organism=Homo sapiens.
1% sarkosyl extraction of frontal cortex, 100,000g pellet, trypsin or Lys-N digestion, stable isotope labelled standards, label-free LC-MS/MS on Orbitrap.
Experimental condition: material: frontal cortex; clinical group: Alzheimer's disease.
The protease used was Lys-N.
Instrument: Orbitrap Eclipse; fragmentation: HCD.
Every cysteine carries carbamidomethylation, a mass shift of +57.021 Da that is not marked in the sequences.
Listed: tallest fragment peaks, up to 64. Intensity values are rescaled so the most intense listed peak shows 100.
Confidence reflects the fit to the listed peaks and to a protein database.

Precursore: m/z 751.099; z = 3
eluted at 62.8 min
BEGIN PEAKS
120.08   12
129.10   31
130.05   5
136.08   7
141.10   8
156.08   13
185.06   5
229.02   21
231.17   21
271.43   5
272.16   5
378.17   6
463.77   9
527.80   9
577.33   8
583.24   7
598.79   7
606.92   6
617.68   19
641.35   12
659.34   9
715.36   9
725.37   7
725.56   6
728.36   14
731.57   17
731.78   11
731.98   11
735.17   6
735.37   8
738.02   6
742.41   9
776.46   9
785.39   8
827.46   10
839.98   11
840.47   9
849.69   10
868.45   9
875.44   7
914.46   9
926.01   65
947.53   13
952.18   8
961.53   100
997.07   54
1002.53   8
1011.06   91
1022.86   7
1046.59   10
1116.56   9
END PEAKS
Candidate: KSRVVAGEVQVQRLQGDAVVL [90%]
Formula: C97H171N31O30
Explained intensity: 43%
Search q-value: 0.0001
From protein: Immunoglobulin superfamily member 8 (IGSF8, Q969P0)
Location: 92-112
Taxon: Homo sapiens
Order taken from the database: K1-E8, Q12-Q15, G16-D17, V20-L21
Fragment assignments:
961.53  b18++
1011.06  b19++
926.01  b17++
231.17  y2
839.98  b15++
827.46  b8
527.80  b10++
463.77  b9++
1002.53  b19-NH3++
577.33  b11++